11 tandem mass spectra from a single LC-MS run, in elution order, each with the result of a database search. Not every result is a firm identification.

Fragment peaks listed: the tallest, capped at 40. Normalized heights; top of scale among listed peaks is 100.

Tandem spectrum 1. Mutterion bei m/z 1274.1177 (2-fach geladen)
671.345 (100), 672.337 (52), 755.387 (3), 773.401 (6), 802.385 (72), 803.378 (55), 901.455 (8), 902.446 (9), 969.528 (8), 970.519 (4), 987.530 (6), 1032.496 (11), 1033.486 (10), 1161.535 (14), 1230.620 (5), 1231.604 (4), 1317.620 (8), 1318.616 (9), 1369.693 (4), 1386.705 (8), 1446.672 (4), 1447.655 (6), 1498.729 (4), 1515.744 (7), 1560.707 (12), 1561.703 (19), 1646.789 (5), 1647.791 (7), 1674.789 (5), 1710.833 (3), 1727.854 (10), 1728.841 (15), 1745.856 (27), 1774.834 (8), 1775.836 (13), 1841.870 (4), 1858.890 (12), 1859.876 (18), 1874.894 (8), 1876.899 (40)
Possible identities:
1. TTDVTGVVTLNEGVEMVMPGDNIR (prob. 90%)
Molecular formula: C106H179N29O39S2
Precursor error: -5.8 ppm
Backbone bonds with an ion: 9 of 23
Observed mass: 2546.221 Da
Peak annotations:
671.345 y6
755.387 b8-H2O
773.401 b8
802.385 y7
901.455 y8
969.528 b10-H2O
987.530 b10
1032.496 y9
1161.535 y10
1230.620 b12
1317.620 y12
1318.616 y12 iso1
1386.705 b14
1446.672 y13
1498.729 b15-NH3
1515.744 b15
1560.707 y14
1561.703 y14 iso1
1646.789 b16
1647.791 b16 iso1
1727.854 b17-H2O
1728.841 b17-NH3
1745.856 b17
1774.834 y16
1775.836 y16 iso1
1858.890 b18-H2O
1859.876 b18-NH3
1876.899 b18

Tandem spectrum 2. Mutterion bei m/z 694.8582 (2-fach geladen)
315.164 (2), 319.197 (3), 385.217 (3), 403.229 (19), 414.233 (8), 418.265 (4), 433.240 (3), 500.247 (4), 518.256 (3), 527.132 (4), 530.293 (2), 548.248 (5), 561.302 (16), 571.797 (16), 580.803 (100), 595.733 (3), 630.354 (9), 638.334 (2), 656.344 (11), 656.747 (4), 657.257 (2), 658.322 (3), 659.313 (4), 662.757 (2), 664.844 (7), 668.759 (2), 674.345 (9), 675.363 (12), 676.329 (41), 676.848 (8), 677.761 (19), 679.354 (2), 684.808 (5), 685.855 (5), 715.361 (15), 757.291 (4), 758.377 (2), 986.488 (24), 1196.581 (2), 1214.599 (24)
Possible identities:
1. IDTAKADRDLDR (prob. 90%)
Molecular formula: C56H97N19O22
Precursor error: -2.7 ppm
Backbone bonds with an ion: 5 of 11
Observed mass: 1387.702 Da
Peak annotations:
315.164 KAD internal
385.217 y3-H2O
403.229 y3
500.247 y4-H2O
518.256 y4
571.797 y10-H2O^2+
580.803 y10^2+
656.344 y5-H2O
685.855 precursor-H2O^2+
715.361 b7
986.488 b9
1196.581 b11-H2O
1214.599 b11

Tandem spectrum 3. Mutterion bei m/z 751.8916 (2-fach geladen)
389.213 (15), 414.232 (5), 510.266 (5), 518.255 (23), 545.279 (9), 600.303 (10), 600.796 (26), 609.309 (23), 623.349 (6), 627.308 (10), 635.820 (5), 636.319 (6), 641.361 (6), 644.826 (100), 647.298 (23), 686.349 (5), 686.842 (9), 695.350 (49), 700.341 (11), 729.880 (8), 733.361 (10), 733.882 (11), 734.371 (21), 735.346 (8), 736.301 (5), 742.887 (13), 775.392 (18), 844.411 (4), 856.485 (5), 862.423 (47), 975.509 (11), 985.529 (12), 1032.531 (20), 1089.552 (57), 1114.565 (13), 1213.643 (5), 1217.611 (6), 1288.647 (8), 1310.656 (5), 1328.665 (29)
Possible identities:
1. ITAQGGLSKEEVDR (prob. 99%)
Molecular formula: C62H107N19O24
Precursor error: -3.3 ppm
Backbone bonds with an ion: 13 of 13
Observed mass: 1501.769 Da
Peak annotations:
389.213 y3
414.232 b4
510.266 b6-H2O
518.255 y4
545.279 y10^2+
600.303 y11-H2O^2+
600.796 y11-NH3^2+
609.309 y11^2+
623.349 b7-H2O
635.820 y12-H2O^2+
636.319 y12-NH3^2+
641.361 b7
644.826 y12^2+
647.298 y5
686.349 y13-H2O^2+
686.842 y13-NH3^2+
695.350 y13^2+
742.887 precursor-H2O^2+
775.392 y6
844.411 y7-H2O
856.485 b9
862.423 y7
975.509 y8
985.529 b10
1032.531 y9
1089.552 y10
1114.565 b11
1213.643 b12
1217.611 y11
1288.647 y12
1310.656 b13-H2O
1328.665 b13

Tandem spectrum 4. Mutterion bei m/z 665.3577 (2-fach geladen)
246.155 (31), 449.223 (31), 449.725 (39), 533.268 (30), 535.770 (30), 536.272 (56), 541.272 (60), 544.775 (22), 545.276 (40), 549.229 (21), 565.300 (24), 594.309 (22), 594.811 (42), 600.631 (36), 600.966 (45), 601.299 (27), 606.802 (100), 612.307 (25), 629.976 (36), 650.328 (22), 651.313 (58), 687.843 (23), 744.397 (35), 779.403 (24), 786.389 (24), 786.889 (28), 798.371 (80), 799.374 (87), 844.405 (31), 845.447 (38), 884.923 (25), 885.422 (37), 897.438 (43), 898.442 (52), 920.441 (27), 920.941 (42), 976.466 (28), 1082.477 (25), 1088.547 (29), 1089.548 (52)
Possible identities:
1. VTGGGLTGQAEAIR (prob. 60%)
2. something unlisted (prob. 40%)
Observed mass: 1328.701 Da
Peak annotations:
565.300 y12^2+
744.397 y7
845.447 y8

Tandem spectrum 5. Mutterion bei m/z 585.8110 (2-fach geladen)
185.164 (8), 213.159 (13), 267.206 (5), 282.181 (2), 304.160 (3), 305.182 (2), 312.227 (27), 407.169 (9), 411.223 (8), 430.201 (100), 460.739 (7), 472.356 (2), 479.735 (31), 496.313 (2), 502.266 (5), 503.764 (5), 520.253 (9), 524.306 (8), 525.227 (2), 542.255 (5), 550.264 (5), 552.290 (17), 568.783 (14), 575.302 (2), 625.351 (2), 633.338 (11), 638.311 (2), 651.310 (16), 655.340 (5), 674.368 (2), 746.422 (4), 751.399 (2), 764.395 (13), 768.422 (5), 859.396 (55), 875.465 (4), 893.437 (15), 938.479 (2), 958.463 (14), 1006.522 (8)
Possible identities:
1. LVVPPMTEER (prob. 90%)
Molecular formula: C51H87N13O16S
Precursor error: -3.4 ppm
Backbone bonds with an ion: 3 of 9
Observed mass: 1169.607 Da
Peak annotations:
185.164 a2
213.159 b2
304.160 y2
312.227 b3
430.201 y7^2+
479.735 y8^2+
859.396 y7
958.463 y8

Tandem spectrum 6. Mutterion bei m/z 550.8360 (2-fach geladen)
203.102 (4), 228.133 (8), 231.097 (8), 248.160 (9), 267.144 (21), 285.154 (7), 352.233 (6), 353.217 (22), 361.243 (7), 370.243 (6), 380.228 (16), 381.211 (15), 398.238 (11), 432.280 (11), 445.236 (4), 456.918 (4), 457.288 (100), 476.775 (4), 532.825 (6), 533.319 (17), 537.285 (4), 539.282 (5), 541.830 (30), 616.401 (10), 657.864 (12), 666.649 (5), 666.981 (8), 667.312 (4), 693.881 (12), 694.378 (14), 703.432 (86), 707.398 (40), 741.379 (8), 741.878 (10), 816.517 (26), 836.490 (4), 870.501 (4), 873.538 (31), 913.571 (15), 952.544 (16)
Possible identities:
1. INGISAIALTK (prob. 98%)
Molecular formula: C49H89N13O15
Precursor error: -2.4 ppm
Backbone bonds with an ion: 7 of 10
Observed mass: 1099.657 Da
Peak annotations:
228.133 b2
248.160 y2
267.144 b3-H2O
285.154 b3
361.243 y3
370.243 a4
380.228 b4-H2O
381.211 b4-NH3
398.238 b4
432.280 y4
539.282 b6-NH3
541.830 precursor-H2O^2+
616.401 y6
703.432 y7
816.517 y8
836.490 b9-NH3
873.538 y9

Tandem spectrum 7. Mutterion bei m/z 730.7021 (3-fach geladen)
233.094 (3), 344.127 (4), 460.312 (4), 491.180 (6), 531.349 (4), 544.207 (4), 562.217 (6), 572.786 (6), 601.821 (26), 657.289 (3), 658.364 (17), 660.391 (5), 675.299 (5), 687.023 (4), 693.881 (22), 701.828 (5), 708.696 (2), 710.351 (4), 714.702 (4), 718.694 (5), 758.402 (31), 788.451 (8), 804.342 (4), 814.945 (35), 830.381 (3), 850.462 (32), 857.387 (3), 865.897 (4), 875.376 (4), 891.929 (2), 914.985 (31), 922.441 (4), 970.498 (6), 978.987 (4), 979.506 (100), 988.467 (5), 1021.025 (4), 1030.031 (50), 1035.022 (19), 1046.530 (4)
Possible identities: no reliable match
Observed mass: 2189.084 Da

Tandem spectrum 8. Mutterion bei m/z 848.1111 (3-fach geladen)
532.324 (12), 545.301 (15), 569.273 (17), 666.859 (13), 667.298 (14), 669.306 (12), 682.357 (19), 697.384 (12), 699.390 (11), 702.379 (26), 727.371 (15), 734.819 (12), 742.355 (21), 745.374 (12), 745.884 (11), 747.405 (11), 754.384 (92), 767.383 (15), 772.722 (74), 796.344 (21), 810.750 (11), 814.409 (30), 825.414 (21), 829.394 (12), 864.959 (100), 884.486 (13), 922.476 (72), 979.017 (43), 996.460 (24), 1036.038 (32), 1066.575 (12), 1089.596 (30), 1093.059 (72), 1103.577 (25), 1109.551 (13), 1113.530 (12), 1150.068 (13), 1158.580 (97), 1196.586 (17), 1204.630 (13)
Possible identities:
1. LLMNNLDPEVAKDPENLIVYGGK (prob. 90%)
Molecular formula: C113H184N28O36S
Precursor error: -1.3 ppm
Backbone bonds with an ion: 10 of 22
Observed mass: 2541.311 Da
Peak annotations:
545.301 y10^2+
569.273 b5-NH3
666.859 y12^2+
682.357 b6-NH3
699.390 b6
702.379 y13^2+
727.371 b13^2+
767.383 b14-NH3^2+
772.722 y21^3+
814.409 b7
864.959 y16^2+
922.476 y17^2+
979.017 y18^2+
1036.038 y19^2+
1089.596 y10
1093.059 y20^2+
1150.068 y21-NH3^2+
1158.580 y21^2+
1204.630 y11

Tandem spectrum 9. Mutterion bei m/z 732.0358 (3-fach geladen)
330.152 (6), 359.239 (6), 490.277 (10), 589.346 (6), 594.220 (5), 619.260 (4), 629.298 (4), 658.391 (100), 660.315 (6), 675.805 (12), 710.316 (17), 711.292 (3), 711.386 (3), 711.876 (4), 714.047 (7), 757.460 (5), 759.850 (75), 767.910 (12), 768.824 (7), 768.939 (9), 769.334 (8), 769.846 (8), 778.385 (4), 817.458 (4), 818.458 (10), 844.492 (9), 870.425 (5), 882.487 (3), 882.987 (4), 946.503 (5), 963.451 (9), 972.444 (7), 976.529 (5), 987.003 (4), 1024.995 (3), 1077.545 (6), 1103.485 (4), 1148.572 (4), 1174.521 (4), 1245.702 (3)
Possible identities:
1. DAMEFKPDATMISVPAPFVK (prob. 90%)
Molecular formula: C100H156N22O29S2
Precursor error: +0.3 ppm
Backbone bonds with an ion: 5 of 19
Observed mass: 2193.086 Da
Peak annotations:
594.220 b5
619.260 b11^2+
629.298 PDATMI internal
658.391 y6
675.805 b12^2+
710.316 b13-H2O^2+
757.460 y7
759.850 b14-H2O^2+
844.492 y8

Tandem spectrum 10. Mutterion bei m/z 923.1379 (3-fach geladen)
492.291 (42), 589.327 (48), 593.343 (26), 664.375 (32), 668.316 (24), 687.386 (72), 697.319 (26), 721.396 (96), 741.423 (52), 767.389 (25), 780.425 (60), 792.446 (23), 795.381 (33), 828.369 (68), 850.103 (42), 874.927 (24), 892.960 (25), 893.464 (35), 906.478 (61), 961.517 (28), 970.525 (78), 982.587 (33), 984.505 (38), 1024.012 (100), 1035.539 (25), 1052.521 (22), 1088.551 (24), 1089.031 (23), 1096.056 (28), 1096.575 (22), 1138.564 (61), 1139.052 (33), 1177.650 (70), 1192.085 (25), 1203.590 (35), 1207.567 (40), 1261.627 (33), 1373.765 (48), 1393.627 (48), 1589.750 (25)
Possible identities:
1. TTPDGNIEPPINPVTMALNAGATFVAR (prob. 90%)
Molecular formula: C121H195N33O39S
Precursor error: -3.3 ppm
Backbone bonds with an ion: 7 of 26
Observed mass: 2766.392 Da
Peak annotations:
492.291 y4
593.343 y5
664.375 y6
721.396 y7
792.446 y8
828.369 b8
906.478 y9
961.517 y19-H2O^2+
970.525 y19^2+

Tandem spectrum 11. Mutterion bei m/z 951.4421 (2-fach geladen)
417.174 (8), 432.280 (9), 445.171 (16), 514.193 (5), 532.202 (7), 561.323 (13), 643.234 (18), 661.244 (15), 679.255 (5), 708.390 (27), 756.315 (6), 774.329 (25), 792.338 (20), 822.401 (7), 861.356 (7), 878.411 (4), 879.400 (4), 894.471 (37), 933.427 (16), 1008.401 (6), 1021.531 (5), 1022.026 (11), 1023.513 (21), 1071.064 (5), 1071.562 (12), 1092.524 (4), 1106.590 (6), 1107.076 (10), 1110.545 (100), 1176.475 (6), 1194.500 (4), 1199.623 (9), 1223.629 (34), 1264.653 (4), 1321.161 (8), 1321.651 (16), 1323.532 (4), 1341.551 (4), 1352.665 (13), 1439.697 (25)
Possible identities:
1. EEGFSEISEWFETLAK (prob. 99%)
Molecular formula: C87H124N18O30
Precursor error: -1.8 ppm
Backbone bonds with an ion: 10 of 15
Observed mass: 1900.870 Da
Peak annotations:
432.280 y4
445.171 b4-H2O
532.202 b5-H2O
561.323 y5
661.244 b6-H2O
679.255 b6
708.390 y6
774.329 b7-H2O
792.338 b7
822.401 y14^2+
861.356 b8-H2O
878.411 y15-NH3^2+
894.471 y7
1023.513 y8
1092.524 y9-H2O
1110.545 y9
1176.475 b10-H2O
1194.500 b10
1223.629 y10
1341.551 b11
1352.665 y11
1439.697 y12

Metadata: Digested with trypsin. Spectra from LTQ Orbitrap Velos, fragmentation method CID.